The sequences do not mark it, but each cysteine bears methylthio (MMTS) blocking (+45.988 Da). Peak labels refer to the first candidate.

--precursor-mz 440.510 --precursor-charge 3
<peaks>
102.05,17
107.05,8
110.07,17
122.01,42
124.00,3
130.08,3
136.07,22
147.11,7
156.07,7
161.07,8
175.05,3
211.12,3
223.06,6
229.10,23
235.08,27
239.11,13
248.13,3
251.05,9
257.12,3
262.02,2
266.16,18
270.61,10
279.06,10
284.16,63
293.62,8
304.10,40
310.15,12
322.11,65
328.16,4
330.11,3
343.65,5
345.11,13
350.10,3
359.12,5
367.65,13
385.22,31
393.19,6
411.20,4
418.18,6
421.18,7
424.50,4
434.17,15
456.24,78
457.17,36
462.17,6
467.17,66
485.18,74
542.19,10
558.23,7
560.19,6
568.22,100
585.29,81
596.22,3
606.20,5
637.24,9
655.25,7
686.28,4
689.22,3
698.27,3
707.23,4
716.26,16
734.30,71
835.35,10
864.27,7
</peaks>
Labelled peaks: E immonium at 102.05 | H immonium at 110.07 | Y immonium at 136.07 | y1 at 147.11 | int. TH-CO at 211.12 | int. TC-CO at 223.06 | b2 at 235.08 | int. TH at 239.11 | int. TC at 251.05 | b3-H2O at 304.10 | int. ATH at 310.15 | b3 at 322.11 | y6^2 at 367.65 | y3 at 385.22 | y7^2 at 418.18 | b4-H2O at 467.17 | b4 at 485.18 | b5-H2O at 568.22 | y6 at 734.30 | y7 at 835.35 | b7 at 864.27
Best candidate: HN[Ammonia-loss]SYTCEATHK - moderate, 75%

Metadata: Enzyme: trypsin. Note that the instrument was LTQ Orbitrap Elite.